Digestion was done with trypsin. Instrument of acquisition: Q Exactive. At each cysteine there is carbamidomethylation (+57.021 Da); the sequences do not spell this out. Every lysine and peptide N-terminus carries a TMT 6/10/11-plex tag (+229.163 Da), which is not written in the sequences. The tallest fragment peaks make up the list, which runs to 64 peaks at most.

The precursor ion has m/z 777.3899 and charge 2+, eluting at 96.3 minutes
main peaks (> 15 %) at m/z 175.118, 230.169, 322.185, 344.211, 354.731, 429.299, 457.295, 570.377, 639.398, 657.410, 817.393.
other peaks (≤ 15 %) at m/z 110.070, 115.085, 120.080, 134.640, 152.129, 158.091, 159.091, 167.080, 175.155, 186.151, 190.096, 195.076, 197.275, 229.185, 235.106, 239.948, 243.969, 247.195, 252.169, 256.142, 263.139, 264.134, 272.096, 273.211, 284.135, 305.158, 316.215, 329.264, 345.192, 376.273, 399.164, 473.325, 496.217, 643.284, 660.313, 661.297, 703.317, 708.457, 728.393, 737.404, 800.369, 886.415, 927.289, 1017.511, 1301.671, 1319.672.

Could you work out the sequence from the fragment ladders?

Neutral mass 1552.765 Da (precursor m/z 777.3899, 2+).

y-ion series, C-terminus onward, starting at 19.018 (water plus a proton):
y1 175.118: +156.100 = R
y2 322.185: +147.067 = F
y ion 817.393: +495.208 = residues not identified by this step
From the last y ion up to MH+: 736.38 = residues not identified by this step

b series, read from the N-terminus, starting from a proton (1.007):
b1 344.211: +343.204 = N with the terminal +229.16
b2 457.295: +113.084 = L/I
b3 570.377: +113.082 = L/I

Between the cleavages of b 570.377 and y 817.393, by the precursor mass: 167.01 = S(+79.97)

Together the steps give NLLS[+79.9663](495.208 Da)FR, with each open stretch written as its mass. L = Leu or Ile.

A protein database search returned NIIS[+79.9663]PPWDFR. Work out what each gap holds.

- PPWD: calculated 495.212, observed 495.208
The whole peptide comes to 1552.764 Da, against 1552.765 measured.

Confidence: high
Peaks accounted for: 322.185 is y2; 344.211 is b1; 230.169 is cleaved tag; 457.295 is b2; 639.398 is b4-H3PO4; 817.393 is y6; 175.118 is y1; 429.299 is a2; 570.377 is b3; 120.080 is immonium F; 496.217 is int(PPWD); 305.158 is y2-NH3; 316.215 is a1; 399.164 is int(PWD); 158.091 is y1-NH3; 800.369 is y6-NH3; 728.393 is precursor-H3PO4²⁺; 703.317 is y5-NH3; 643.284 is int(PPWDF); 886.415 is y7-H3PO4; 159.091 is immonium W; 284.135 is int(PW); 256.142 is int(PW-CO)